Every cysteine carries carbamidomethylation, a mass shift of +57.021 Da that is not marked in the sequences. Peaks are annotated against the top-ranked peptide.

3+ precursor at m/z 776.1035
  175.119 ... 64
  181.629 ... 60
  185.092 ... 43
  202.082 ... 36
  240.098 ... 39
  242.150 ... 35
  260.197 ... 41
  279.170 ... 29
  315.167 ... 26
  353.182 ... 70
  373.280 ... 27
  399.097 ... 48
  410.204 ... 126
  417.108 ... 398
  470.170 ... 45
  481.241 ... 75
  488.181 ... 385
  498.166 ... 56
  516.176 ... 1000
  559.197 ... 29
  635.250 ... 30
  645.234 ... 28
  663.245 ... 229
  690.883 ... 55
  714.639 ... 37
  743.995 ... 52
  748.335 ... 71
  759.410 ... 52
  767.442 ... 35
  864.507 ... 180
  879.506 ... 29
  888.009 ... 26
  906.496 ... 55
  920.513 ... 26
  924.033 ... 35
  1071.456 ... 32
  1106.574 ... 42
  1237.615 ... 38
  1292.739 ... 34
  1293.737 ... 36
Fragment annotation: 175.119 y1 | 240.098 b2 | 353.182 b3 | 410.204 b4 | 481.241 b5 | 767.442 y6 | 864.507 y7 | 879.506 y15-17^2 | 888.009 y15^2 | 906.496 b9 | 1292.739 y11 | 1293.737 y11+i
Shortlist:
1) [-17.0265]-QQLGAAQILQSDLLPILTQHR (99%)
Mods: cyclisation to pyroglutamate on the N-terminus
Chemical formula: C103H172N30O31
Cleavages seen: 10 of 20

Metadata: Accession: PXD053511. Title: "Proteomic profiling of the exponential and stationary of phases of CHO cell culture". Material from Cricetulus griseus was analysed. The sample: strain: CHO-K1GS (non-antibody producing); material: cell pellet; medium: CD FortiCHO with 4 mM L-glutamine; treatment: cycloheximide before harvest; dose: 100 µg/ml for 5 min; time: 96 h (exponential phase). For digestion, trypsin was used. The measurements used Orbitrap Eclipse as the mass spectrometer and HCD for fragmentation.